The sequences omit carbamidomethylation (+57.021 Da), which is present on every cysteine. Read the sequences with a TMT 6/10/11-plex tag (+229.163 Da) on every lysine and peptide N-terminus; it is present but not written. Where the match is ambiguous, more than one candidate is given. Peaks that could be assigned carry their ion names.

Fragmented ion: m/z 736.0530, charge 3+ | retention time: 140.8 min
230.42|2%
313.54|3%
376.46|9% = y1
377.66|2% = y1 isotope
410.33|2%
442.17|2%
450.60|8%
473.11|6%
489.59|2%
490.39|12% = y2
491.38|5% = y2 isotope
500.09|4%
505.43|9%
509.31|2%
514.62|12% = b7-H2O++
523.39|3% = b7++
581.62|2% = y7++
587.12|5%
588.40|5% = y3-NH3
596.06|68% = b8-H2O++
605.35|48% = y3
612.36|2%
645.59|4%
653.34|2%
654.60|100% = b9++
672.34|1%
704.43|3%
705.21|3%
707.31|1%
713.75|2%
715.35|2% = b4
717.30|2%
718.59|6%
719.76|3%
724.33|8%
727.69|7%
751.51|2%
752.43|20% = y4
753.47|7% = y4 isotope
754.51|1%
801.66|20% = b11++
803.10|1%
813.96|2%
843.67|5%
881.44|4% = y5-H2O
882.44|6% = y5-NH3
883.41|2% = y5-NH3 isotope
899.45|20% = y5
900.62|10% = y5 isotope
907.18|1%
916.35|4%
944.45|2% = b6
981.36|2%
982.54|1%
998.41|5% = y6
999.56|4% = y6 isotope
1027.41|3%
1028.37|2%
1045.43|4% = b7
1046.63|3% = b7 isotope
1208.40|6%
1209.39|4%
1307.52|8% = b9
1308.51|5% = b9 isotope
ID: IQDEQTTYVFFDNK 99%
Formula: C95[13C]8H154N20[15N]2O31; Theoretical neutral mass: 2205.1359 Da; Precursor error: +0.6 ppm; Bonds covered: 9 of 13; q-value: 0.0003; Organism: Homo sapiens; Measured neutral mass: 2205.137 Da

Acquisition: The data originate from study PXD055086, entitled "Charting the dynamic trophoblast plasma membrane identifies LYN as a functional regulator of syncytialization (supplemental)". Taxonomy: Homo sapiens. The study maps how the plasma membrane proteome of placental cytotrophoblasts changes as they fuse into syncytiotrophoblast. It uses peroxidase-catalyzed proximity biotinylation, streptavidin enrichment and quantitative proteomics across differentiation. This supplemental deposit holds a single run. Experimental condition: extract: streptavidin enrichment of proximity-biotinylated plasma membrane proteins. Digestion protease: trypsin. Acquisition: CID on Orbitrap Fusion Lumos. Fragment masses are of low resolution, good to about 0.5 m/z.